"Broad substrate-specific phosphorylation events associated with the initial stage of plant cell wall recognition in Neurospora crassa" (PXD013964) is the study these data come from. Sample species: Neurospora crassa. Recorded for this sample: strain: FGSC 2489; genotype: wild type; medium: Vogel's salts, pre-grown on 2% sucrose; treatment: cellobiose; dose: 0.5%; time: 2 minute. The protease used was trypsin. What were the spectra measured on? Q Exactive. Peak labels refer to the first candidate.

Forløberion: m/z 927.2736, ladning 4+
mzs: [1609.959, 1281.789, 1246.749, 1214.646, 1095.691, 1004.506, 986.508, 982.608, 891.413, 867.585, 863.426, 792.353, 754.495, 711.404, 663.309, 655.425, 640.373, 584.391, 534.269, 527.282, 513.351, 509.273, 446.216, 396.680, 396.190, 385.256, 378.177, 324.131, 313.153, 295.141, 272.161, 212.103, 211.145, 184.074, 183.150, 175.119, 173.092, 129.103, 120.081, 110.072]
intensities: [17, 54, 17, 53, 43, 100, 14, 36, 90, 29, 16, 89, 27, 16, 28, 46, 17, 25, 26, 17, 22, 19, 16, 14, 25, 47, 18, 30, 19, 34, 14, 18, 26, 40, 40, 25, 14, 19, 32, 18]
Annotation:
175.119,y1 +R
385.256,y3 +PL
513.351,y4 +K
584.391,y5 +A
655.425,y6 +A
754.495,y7 +V
867.585,y8 +L
982.608,y9 +D
1095.691,y10 +L
1281.789,y12 +SV
1609.959,y16
324.131,b3 +HAD
534.269,b5 +PI
663.309,b6 +E
792.353,b7 +E
396.680,b7²⁺
446.216,b8²⁺ +V
1004.506,b9 +L
1214.646,b11 +PL
173.092,AT internal
183.150,PI-CO internal
211.145,PI internal
212.103,PGG internal
272.161,SAI internal
313.153,PGGT internal
527.282,PGGTTL internal
110.072,imm(H)
Rank 1: HADPIEEVLPLPGGTTLLAATGSAISVLDLVAAKPLR
ID confidence: confident, 99%
PTMs: none
Chemical formula: C167H281N43O51
Calculated monoisotopic mass: 3705.0717 Da
Explained intensity: 71%
Bonds covered: 18 of 36
From protein: WD repeat containing protein 57 (NCU09843, Q7S0G9)
Taxon: Neurospora crassa
Order taken from the database: H1-D3, P4-I5, P10-L11, P12-T21, G22-I25, S26-V27, P35-L36